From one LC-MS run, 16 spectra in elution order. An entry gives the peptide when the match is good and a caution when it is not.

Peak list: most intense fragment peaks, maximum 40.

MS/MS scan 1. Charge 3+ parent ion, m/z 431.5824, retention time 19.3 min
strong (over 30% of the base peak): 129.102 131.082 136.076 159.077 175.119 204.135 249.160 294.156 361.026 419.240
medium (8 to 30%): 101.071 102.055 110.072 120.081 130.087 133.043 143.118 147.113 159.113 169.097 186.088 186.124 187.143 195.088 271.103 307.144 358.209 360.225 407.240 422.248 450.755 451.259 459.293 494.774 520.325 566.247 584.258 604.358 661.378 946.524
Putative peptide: GHVLLEGQVGVGK (prob. 99%)
Annotation: 129.102 y1-H2O; 294.156 b3; 204.135 y2; 360.225 y4; 186.124 y2-H2O; 195.088 b2; 407.240 b4; 147.113 y1; 110.072 Imm-H; 101.071 Imm-Q; 102.055 Imm-E; 520.325 b5; 459.293 y5; 130.087 y1-NH3

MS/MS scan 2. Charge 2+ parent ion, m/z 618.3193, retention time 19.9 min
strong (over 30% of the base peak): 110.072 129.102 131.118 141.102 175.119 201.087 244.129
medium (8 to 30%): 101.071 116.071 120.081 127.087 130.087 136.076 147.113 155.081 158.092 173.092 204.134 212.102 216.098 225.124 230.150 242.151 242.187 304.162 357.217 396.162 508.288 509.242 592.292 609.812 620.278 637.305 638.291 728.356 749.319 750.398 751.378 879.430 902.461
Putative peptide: not identified

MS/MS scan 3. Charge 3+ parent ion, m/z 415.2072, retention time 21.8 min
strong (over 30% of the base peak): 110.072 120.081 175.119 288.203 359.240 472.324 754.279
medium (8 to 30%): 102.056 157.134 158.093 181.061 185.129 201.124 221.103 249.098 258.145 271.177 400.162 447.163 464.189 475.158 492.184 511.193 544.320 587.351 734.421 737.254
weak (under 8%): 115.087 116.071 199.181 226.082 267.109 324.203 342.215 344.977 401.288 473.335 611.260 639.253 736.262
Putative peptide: ENEHFDIAIR (prob. 99%)
Annotation: 359.240 y3; 175.119 y1; 288.203 y2; 120.081 Imm-F; 110.072 Imm-H; 754.279 b6-H2O; 472.324 y4; 492.184 b4-H2O; 157.134 int. IA-CO; 734.421 y6; 587.351 y5; 102.056 a1; 271.177 y2-NH3; 158.093 y1-NH3; 249.098 int. EH-H2O; 185.129 int. IA; 400.162 int. HFD; 226.082 b2-H2O; 342.215 y3-NH3; 267.109 int. EH; 639.253 b5-H2O

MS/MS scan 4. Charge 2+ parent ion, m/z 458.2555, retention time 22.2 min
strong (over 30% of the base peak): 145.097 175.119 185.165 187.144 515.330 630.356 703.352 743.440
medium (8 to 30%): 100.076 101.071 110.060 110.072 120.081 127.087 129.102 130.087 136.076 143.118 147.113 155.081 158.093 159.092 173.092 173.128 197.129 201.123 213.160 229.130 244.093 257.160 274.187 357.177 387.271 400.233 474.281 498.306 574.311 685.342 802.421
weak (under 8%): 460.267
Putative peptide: LVENWVR (prob. 98%)
Annotation: 175.119 y1; 185.165 a2; 703.352 y5; 574.311 y4; 802.421 y6; 213.160 b2; 159.092 Imm-W; 158.093 y1-NH3; 274.187 y2; 257.160 y2-NH3; 685.342 y5-H2O; 460.267 y3

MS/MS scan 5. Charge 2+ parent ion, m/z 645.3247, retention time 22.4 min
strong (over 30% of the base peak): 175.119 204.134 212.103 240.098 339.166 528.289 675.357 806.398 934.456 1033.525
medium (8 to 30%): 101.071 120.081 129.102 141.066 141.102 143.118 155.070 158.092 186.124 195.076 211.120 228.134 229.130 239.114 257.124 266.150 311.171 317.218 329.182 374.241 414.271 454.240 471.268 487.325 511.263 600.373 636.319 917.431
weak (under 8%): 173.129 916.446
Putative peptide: QGLGYRYNYR (prob. 40%)
Annotation: 934.456 y6; 675.357 b6; 175.119 y1; 339.166 b4-NH3; 636.319 prec-H2O++; 917.431 y6-NH3; 158.092 a2; 329.182 b6-H2O++; 228.134 int. GLG; 101.071 a1

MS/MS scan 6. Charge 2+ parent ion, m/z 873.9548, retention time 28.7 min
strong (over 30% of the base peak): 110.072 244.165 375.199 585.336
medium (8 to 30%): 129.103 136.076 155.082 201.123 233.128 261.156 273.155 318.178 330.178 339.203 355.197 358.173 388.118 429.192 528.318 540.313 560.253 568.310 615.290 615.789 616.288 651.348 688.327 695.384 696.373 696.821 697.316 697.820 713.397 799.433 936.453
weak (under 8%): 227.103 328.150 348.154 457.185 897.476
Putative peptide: no reliable match

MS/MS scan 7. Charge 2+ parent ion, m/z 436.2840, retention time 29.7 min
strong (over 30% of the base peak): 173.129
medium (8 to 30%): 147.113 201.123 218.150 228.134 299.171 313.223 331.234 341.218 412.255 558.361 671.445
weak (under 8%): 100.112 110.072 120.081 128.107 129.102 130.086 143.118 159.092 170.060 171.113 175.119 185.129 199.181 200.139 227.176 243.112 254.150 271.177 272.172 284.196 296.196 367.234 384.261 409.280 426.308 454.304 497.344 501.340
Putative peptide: SLIGGILAK (prob. 95%)
Annotation: 173.129 a2; 558.361 y6; 201.123 b2; 228.134 int. IGG; 671.445 y7; 341.218 int. LIGG; 331.234 y3; 218.150 y2; 313.223 y3-H2O; 147.113 y1; 129.102 y1-H2O; 200.139 y2-H2O; 501.340 y5; 130.086 y1-NH3; 199.181 int. LI-CO; 143.118 int. IG-CO; 426.308 y4-H2O; 171.113 int. IG; 284.196 int. LIG; 296.196 b3-H2O; 227.176 int. LI; 185.129 int. LA

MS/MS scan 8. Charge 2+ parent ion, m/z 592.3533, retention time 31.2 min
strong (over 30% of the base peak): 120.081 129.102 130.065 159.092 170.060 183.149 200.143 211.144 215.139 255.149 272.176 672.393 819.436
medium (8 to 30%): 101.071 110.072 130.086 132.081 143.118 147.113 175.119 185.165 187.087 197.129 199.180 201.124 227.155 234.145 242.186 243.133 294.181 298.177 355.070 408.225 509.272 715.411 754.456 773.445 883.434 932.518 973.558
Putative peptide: ELLIQQALQK (prob. 40%) or PLSLTPLVESK (prob. 35%)
The fragments do not clearly separate these candidates.
Annotation (first sequence): 129.102 y1-H2O; 215.139 a2; 147.113 y1; 243.133 b2; 130.086 y1-NH3; 101.071 Imm-Q; 294.181 y5++; 715.411 y6

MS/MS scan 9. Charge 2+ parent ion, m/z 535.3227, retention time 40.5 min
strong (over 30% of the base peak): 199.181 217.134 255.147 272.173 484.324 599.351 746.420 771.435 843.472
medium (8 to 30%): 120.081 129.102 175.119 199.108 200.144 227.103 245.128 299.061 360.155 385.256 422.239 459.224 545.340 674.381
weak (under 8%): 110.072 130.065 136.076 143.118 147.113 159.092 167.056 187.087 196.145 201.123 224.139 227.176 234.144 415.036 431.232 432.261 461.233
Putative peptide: LIPFDVIPR (prob. 99%)
Annotation: 599.351 y5; 746.420 y6; 843.472 y7; 484.324 y4; 217.134 int. PF-CO; 199.181 a2; 272.173 y2; 255.147 y2-NH3; 360.155 int. PFD; 422.239 y7++; 120.081 Imm-F; 245.128 int. PF; 175.119 y1; 459.224 int. PFDV; 385.256 y3; 227.176 b2

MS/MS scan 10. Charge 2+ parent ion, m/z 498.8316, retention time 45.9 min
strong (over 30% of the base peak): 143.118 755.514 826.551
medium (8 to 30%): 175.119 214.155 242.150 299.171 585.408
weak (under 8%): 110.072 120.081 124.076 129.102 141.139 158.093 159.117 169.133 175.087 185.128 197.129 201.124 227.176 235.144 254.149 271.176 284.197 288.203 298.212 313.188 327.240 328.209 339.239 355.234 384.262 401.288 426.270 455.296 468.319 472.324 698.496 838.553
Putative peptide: ALNILALIR (prob. 99%)
Annotation: 585.408 y5; 175.119 y1; 299.171 b3; 472.324 y4; 698.496 y6; 271.176 a3; 384.262 y3-NH3; 401.288 y3; 185.128 b2; 288.203 y2; 158.093 y1-NH3; 455.296 y4-NH3

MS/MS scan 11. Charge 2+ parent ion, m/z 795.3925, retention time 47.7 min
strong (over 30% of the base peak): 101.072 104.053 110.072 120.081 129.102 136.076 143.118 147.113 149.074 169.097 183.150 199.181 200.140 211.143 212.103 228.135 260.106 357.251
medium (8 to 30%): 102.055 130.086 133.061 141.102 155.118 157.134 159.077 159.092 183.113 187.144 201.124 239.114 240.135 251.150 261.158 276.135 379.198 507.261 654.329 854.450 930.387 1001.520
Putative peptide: MQESLFSLFQMTK (prob. 85%)
Annotation: 120.081 Imm-F; 104.053 Imm-M; 129.102 y1-H2O; 260.106 b2; 101.072 Imm-Q; 147.113 y1; 854.450 y7; 1001.520 y8; 654.329 y5; 102.055 Imm-E; 130.086 y1-NH3; 507.261 y4; 379.198 y3

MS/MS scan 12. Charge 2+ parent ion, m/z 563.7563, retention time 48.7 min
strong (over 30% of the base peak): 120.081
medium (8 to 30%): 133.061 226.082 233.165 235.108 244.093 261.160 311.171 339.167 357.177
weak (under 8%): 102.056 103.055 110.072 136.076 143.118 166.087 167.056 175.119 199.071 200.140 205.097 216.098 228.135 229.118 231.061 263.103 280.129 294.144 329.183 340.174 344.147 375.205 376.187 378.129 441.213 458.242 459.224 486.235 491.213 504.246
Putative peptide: ENIFLDDFGG (prob. 80%)
Annotation: 120.081 Imm-F; 133.061 y2; 244.093 b2; 357.177 b3; 339.167 b3-H2O; 226.082 b2-H2O; 235.108 int. DF-CO; 233.165 int. IF-CO; 261.160 int. IF; 344.147 int. LDD; 231.061 int. DD; 504.246 b4; 280.129 y3; 205.097 int. FG; 491.213 int. FLDD; 486.235 b4-H2O; 263.103 int. DF; 376.187 int. FLD; 378.129 int. DDF; 200.140 int. NI-CO; 228.135 int. NI; 375.205 int. NIF; 102.056 a1; 329.183 a3; 229.118 int. LD; 216.098 a2

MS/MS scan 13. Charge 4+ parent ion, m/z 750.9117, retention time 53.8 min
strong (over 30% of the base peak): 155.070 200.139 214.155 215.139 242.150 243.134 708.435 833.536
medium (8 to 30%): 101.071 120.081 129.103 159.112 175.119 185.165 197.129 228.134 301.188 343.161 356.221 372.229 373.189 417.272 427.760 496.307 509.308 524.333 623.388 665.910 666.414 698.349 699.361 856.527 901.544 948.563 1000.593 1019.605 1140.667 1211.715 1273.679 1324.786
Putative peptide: LELVGEETDLDKNLVEALADPLVHLVR (prob. 90%)
Annotation: 243.134 b2; 833.536 y7; 215.139 a2; 356.221 b3; 417.272 y7++; 1019.605 y9; 175.119 y1; 948.563 y8; 524.333 y4; 1273.679 y23++

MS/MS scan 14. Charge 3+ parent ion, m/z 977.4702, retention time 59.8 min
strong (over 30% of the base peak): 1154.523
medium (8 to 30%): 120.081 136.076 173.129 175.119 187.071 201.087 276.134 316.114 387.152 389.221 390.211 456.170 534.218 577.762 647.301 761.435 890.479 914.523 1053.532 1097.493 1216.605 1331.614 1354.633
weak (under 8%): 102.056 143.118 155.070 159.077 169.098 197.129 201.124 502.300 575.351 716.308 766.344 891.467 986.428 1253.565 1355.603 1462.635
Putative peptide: FQLLLPNEDPTAEMDYYEWSSLLR (prob. 90%)
Annotation: 276.134 b2; 389.221 b3; 120.081 Imm-F; 175.119 y1; 136.076 Imm-Y; 761.435 y6; 456.170 int. PNED; 890.479 y7; 1053.532 y8; 1216.605 y9; 1331.614 y10; 502.300 b4; 575.351 y5; 102.056 Imm-E

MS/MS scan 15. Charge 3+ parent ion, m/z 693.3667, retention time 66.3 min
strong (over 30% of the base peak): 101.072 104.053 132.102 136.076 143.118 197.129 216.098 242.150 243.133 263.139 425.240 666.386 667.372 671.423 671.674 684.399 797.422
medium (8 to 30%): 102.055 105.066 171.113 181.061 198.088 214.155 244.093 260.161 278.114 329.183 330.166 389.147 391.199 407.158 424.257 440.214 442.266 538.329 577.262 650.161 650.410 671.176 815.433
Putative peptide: QLSLIEMVGLENYLQSQI (prob. 90%)
Annotation: 242.150 b2; 136.076 Imm-Y; 216.098 int. QS; 104.053 Imm-M; 243.133 y2-NH3; 132.102 y1; 101.072 a1; 425.240 b4-NH3; 684.399 b6; 667.372 b6-NH3; 797.422 b7-H2O; 666.386 b6-H2O; 143.118 int. GL-CO; 214.155 a2; 815.433 b7; 244.093 int. EN; 424.257 b4-H2O; 329.183 b3; 538.329 b5-NH3; 442.266 b4; 407.158 int. ENY; 391.199 int. NYL; 171.113 int. GL; 102.055 Imm-E; 198.088 int. QS-H2O; 389.147 int. ENY-H2O; 278.114 int. NY; 260.161 y2; 330.166 y3-NH3

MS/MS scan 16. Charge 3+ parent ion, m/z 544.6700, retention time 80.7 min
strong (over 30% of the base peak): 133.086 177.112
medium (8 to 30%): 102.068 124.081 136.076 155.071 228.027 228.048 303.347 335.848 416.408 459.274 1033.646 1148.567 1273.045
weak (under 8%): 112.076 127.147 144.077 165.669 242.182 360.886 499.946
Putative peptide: unknown

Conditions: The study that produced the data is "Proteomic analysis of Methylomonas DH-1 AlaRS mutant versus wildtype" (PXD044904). Sampled organism(s): Methylomonas sp. The study asks why a single-point mutation (L219M) in alanyl-tRNA synthetase raises lactate tolerance in the methanotroph Methylomonas sp. DH-1. Whole-cell proteomes of strains carrying wild-type AlaRS or AlaRS L219M were compared under normal growth and lactate stress. Conditions of this sample: strain: DH-1; material: cells; medium: nitrate mineral salts medium with 20% methane. Proteins were digested with trypsin. Data were collected with HCD fragmentation on Q Exactive Plus.